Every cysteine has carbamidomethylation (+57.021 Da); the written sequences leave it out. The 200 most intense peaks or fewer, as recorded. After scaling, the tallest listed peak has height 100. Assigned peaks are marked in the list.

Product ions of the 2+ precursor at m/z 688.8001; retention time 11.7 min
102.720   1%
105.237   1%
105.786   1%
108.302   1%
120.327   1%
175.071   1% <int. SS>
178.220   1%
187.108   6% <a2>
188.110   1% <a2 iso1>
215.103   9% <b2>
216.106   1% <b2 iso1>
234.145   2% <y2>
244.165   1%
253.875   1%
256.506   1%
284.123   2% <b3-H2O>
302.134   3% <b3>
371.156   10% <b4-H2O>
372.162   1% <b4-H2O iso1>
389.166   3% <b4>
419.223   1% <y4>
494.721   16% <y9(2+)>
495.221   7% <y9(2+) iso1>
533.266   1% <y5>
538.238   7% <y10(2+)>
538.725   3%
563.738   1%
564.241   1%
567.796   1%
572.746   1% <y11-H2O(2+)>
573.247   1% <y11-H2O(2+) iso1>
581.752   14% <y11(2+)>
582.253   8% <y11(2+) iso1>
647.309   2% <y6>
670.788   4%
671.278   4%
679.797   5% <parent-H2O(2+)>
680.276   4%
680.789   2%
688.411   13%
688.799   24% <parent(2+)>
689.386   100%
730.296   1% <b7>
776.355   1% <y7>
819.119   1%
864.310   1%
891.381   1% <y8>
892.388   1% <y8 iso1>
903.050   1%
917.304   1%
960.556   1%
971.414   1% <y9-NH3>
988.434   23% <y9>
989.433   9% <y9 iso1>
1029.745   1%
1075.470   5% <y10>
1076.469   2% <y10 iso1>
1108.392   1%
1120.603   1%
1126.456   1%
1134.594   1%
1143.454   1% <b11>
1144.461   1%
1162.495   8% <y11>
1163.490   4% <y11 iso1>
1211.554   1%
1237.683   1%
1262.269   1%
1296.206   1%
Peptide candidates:
1) DVSSPDENNGQSK, probability 99%
Observed mass: 1375.586 Da | Order not fixed by the main ion series: D1-V2, G10-Q11, S12-K13

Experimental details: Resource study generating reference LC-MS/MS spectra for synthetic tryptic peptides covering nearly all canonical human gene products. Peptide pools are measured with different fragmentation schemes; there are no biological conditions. Conditions of this sample: run type: standard. Fragmentation by HCD. No biological sample was used; the peptides were synthesised.